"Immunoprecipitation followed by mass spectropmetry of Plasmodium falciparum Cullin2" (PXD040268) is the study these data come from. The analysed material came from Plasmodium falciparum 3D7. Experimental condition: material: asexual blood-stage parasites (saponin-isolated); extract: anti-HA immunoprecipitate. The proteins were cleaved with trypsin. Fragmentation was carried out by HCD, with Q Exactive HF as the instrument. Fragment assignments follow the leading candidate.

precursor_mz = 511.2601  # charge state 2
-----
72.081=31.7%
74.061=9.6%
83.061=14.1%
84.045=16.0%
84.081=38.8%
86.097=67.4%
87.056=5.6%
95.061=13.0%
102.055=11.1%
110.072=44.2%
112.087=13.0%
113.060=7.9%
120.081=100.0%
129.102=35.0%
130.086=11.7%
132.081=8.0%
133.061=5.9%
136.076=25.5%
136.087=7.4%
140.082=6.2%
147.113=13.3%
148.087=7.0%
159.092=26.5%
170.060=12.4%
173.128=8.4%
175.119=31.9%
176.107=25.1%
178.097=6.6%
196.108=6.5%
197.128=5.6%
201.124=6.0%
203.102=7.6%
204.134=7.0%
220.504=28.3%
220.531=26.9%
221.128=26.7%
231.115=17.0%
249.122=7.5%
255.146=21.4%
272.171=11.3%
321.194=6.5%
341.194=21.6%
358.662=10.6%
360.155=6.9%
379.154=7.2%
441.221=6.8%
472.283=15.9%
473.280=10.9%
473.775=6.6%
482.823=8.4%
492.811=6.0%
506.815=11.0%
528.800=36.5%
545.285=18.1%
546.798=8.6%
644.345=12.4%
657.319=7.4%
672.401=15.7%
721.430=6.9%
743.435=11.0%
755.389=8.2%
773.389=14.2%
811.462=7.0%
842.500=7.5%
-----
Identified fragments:
* 72.081 = imm V
* 74.061 = imm T
* 84.045 = imm E-H2O
* 84.081 = imm K-NH3
* 102.055 = imm E
* 110.072 = imm H
* 120.081 = imm F
* 129.102 = y1-H2O
* 130.086 = y1-NH3
* 147.113 = y1
* 204.134 = y2
* 221.128 = a2
* 231.115 = b2-H2O
* 249.122 = b2
* 341.194 = y3
* 360.155 = b3-H2O
* 441.221 = internal VGFH
* 545.285 = y5
* 644.345 = y6
* 755.389 = y7-H2O
* 773.389 = y7
Possible sequences: {"FTEVGFHGK": 0.99}
Modifications: none; Theoretical neutral mass: 1020.5029 Da; Precursor error: +2.7 ppm; Intensity explained: 44%; Bond coverage: 6 of 8; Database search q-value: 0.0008; Residues whose order the peaks leave open: F1-T2, G5-F6